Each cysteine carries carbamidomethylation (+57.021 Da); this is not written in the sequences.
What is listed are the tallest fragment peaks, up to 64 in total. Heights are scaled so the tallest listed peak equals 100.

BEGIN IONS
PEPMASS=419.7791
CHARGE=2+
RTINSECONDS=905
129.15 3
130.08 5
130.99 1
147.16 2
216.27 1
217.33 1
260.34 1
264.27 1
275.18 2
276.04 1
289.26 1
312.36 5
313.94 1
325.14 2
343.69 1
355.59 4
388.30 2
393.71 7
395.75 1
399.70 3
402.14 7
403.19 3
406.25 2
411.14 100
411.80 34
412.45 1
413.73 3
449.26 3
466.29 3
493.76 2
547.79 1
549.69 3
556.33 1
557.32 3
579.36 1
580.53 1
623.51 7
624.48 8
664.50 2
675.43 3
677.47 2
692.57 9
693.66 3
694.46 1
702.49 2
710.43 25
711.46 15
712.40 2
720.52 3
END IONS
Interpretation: KSHILLK 95%
Calculated mass: 837.5436 Da | Cleavages seen: 4 of 6
Peak identities:
  129.15 y1-H2O
  130.08 y1-NH3
  147.16 y1
  312.36 y5^2
  325.14 a3
  411.14 precursor-H2O^2
  449.26 b4-NH3
  466.29 b4
  623.51 y5
  675.43 b6-NH3
  692.57 b6
  693.66 b6 M+1
  710.43 y6
  711.46 y6 M+1

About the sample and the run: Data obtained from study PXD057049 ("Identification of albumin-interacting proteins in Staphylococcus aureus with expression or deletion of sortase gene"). organism=Staphylococcus aureus. Recorded for this sample: genotype: srtA deletion; treatment: albumin bait; extract: albumin pull-down. The digest was prepared with trypsin. Acquisition: CID on LTQ Orbitrap Elite. Expect fragment mass errors of up to 0.5 m/z.